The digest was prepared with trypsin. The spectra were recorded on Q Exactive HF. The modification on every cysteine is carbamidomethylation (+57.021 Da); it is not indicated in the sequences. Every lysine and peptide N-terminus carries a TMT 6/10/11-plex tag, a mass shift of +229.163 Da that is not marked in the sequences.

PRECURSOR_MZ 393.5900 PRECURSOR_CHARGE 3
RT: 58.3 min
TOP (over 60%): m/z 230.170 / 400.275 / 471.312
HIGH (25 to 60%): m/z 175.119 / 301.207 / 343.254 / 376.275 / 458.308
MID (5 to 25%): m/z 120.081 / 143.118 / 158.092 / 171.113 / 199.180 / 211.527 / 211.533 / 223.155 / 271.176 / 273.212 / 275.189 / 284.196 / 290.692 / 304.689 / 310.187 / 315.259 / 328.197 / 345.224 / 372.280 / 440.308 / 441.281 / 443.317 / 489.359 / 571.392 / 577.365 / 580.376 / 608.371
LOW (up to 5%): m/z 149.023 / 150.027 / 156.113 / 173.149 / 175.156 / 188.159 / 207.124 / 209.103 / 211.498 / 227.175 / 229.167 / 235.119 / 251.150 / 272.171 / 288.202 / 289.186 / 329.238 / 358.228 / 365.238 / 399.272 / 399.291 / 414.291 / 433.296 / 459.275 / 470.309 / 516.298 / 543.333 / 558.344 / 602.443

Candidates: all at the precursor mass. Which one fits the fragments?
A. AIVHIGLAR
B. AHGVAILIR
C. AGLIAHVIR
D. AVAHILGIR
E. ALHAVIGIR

Best fit: D
Matched b and y ion counts: 3 for A, 3 for B, 5 for C, 10 for D and 6 for E.

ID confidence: 99%
Ion assignments: {"175.12": "y1", "288.20": "y2", "345.22": "y3", "458.31": "y4", "571.39": "y5", "301.21": "b1", "400.28": "b2", "471.31": "b3", "608.37": "b4", "304.69": "b4^2", "158.09": "y1-17", "271.18": "y2-17", "328.20": "y3-17", "441.28": "y4-17", "273.21": "a1", "372.28": "a2", "443.32": "a3", "580.38": "a4", "143.12": "internal VA-28", "171.11": "internal VA", "199.18": "internal IL-28", "209.10": "internal AH", "223.16": "internal HI-28", "227.18": "internal IL", "251.15": "internal HI", "284.20": "internal ILG", "230.17": "whole tag"}